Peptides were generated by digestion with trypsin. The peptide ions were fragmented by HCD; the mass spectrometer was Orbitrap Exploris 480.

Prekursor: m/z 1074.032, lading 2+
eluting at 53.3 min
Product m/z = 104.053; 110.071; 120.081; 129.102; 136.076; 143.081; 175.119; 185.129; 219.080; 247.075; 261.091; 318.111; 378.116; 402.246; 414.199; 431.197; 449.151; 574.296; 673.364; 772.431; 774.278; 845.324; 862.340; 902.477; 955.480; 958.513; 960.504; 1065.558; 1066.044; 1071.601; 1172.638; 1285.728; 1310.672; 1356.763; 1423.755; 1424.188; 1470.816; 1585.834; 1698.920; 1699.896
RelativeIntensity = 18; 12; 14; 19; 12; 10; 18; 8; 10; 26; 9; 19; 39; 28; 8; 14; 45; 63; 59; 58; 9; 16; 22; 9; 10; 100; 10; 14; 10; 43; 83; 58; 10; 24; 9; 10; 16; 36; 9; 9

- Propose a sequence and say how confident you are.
    MDMAIDNALTLWVVGDQVR, 99%

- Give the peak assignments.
  175.119 → y1
402.246 → y3
574.296 → y5
673.364 → y6
772.431 → y7
958.513 → y8
1071.601 → y9
1172.638 → y10
1285.728 → y11
1356.763 → y12
1470.816 → y13
1585.834 → y14
1698.920 → y15
247.075 → b2
378.116 → b3
449.151 → b4
862.340 → b8
774.278 → b7-NH3
845.324 → b8-NH3
219.080 → a2
185.129 → internal AI
318.111 → internal DMA
414.199 → internal AIDN
431.197 → internal DMAI
104.053 → M immonium

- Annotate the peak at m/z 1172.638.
  The peak at m/z 1172.638 comes from y10, that is, the last 10 residues (TLWVVGDQVR), charge 1+.

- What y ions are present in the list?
  y1, y3, y5, y6, y7, y8, y9, y10, y11, y12, y13, y14 and y15.